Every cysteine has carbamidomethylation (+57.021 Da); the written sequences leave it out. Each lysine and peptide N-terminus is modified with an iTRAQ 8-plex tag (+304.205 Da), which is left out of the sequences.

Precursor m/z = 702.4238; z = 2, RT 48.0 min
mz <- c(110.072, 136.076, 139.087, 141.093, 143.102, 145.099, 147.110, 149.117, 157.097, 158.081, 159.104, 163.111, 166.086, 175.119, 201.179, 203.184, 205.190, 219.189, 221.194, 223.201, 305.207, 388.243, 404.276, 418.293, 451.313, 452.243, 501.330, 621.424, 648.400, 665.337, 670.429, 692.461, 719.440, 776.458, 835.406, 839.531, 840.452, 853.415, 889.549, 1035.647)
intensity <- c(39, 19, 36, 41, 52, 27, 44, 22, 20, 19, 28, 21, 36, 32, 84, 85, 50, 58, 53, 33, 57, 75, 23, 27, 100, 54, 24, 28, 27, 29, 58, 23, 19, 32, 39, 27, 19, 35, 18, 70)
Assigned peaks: 451.31 = y1 +K | 621.42 = y3 +GI | 692.46 = y4 +A | 839.53 = y5 +F | 452.24 = b1 +M[+15.9949] | 840.45 = b5 | 501.33 = b2-CH4SO | 648.40 = b3-CH4SO | 719.44 = b4-CH4SO | 776.46 = b5-CH4SO | 670.43 = prec-CH4SO^2
Sequence: M[+15.9949]IFAGIK
Est. probability: 99%
Lower-ranked matches: none
Modified residues: oxidation on M1 | Elemental formula: C51[13C]14H110N14[15N]2O15S | Matched intensity: 26% | Bond coverage: 6 of 6 | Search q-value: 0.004

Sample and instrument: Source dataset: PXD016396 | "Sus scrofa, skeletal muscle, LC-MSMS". Sample organism: Sus scrofa domesticus. Recorded for this sample: run type: fraction series; strain: Duroc x Landrace x Large White crossbred; material: longissimus dorsi skeletal muscle; multiplexed diets: control (1.31% lysine), lysine deficiency (0.83% lysine), lysine rescue, pooled reference; fraction: 8. The protease used was trypsin. Data were collected with HCD fragmentation on Orbitrap Fusion.